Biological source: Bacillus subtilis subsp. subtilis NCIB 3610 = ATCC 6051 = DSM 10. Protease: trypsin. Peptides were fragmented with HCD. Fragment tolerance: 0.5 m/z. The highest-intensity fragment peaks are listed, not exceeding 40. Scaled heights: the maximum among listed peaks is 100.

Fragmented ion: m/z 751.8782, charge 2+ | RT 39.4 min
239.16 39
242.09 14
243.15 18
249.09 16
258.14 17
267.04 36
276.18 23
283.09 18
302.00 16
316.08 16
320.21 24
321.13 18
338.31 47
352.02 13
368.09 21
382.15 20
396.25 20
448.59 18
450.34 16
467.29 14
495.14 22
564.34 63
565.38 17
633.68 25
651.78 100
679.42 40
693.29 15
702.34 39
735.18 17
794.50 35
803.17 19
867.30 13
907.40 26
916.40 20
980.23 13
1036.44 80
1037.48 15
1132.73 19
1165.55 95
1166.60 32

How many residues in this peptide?
12 residues in total.

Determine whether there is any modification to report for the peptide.
No, none.

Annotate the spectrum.
y4 (564.34) | y5 (679.42) | y6 (794.50) | y7 (907.40) | y8 (1036.44) | y9 (1165.55) | y10 2+ (651.78) | y11 2+ (702.34) | b4 (467.29) | b3-H2O or y2-H2O (320.21) | y2 or b3 (338.31) | y4 isotope (565.38) | y8 isotope (1037.48) | y9 isotope (1166.60)

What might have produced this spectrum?
VTHEELDDLLYR
Confidence: high

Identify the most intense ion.
Peak at m/z 651.78, assigned y10 2+: the last 10 residues (HEELDDLLYR), charge 2+.